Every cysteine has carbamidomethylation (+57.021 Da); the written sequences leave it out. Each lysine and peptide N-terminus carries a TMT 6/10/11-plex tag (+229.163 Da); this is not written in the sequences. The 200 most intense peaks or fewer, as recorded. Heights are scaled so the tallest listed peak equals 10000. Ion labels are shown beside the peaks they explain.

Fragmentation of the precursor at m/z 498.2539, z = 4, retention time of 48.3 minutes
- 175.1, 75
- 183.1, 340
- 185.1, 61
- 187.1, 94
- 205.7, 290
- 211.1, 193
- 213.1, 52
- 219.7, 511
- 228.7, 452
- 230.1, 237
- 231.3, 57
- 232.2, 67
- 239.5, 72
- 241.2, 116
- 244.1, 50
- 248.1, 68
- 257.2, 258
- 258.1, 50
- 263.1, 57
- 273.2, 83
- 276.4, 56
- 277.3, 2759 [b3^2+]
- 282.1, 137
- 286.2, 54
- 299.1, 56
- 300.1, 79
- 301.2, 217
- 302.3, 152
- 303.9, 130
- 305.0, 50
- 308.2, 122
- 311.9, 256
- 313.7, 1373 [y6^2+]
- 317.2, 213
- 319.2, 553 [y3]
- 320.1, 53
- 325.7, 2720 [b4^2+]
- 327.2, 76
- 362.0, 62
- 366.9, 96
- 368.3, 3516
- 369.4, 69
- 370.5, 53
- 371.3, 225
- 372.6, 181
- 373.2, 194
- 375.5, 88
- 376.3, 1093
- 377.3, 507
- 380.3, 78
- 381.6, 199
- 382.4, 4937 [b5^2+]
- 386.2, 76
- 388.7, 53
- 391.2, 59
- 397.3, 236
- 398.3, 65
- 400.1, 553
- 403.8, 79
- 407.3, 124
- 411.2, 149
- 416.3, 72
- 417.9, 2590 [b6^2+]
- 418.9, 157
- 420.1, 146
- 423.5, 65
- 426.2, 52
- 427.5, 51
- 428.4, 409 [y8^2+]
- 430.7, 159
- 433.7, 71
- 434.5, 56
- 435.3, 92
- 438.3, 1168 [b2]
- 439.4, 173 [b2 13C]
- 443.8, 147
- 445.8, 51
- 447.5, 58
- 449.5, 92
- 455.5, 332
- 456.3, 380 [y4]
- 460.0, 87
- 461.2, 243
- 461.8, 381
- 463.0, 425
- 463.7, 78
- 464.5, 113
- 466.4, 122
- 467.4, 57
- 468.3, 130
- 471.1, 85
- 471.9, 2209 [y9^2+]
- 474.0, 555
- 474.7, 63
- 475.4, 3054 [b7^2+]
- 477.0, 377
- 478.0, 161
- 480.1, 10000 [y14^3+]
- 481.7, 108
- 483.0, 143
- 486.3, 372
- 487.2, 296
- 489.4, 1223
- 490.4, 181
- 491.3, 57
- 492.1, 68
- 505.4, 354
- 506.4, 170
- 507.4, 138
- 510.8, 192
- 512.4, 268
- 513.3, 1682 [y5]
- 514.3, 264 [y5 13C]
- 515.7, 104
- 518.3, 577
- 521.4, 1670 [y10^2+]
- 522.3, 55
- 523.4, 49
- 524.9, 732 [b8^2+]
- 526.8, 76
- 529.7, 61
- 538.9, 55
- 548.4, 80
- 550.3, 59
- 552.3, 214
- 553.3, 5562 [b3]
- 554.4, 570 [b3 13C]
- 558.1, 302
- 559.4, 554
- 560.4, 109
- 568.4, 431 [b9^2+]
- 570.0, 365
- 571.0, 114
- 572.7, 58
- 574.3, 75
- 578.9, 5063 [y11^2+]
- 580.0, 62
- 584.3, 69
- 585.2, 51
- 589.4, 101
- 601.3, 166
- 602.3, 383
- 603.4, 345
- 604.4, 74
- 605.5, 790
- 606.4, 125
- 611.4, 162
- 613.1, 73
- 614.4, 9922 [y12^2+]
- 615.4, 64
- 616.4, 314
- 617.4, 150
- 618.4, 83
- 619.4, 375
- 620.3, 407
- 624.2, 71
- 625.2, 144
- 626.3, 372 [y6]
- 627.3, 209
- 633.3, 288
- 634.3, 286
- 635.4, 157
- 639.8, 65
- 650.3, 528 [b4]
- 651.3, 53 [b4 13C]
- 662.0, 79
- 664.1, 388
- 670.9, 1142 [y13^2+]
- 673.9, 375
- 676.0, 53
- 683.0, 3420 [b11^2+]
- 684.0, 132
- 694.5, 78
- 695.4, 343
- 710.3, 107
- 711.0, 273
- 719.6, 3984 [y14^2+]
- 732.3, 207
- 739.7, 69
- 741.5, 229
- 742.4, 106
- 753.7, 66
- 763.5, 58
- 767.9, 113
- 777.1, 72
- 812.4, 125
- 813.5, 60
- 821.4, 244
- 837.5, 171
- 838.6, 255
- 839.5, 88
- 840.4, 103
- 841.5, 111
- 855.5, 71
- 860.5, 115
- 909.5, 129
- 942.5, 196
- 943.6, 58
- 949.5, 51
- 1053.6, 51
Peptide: AHDPLADVSNDLGHSGR (confidence 99%)
Formula: C80[13C]4H133N26[15N]O29
Mass error: -0.1 ppm
Share of listed intensity explained: 67%
Bonds covered: 12 of 16
Protein match: RNA polymerase II elongation factor ELL (ELL, P55199)
Residues: 393-409
Taxon: Homo sapiens
Measured neutral mass: 1988.986 Da
Order taken from the database: A1-H2, N10-D11, S15-R17

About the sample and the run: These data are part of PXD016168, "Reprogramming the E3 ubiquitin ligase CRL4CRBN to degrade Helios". Sample organism: Homo sapiens. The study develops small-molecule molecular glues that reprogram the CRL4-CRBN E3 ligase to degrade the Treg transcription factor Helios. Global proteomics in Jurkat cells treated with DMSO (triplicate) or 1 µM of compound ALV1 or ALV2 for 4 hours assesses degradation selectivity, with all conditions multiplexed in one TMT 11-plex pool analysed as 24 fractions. Experimental condition: run type: fraction series; strain: Jurkat; material: cells; health: T-cell acute lymphoblastic leukemia cell line; time: 4 hours; tmt channels: vehicle (DMSO) x3, ALV1 1 µM, ALV2 1 µM; fraction: 12. The proteins underwent trypsin digestion. The instrument was Orbitrap Fusion Lumos, and the fragmentation method was CID. Fragments were measured at unit resolution, so match them within 0.5 m/z.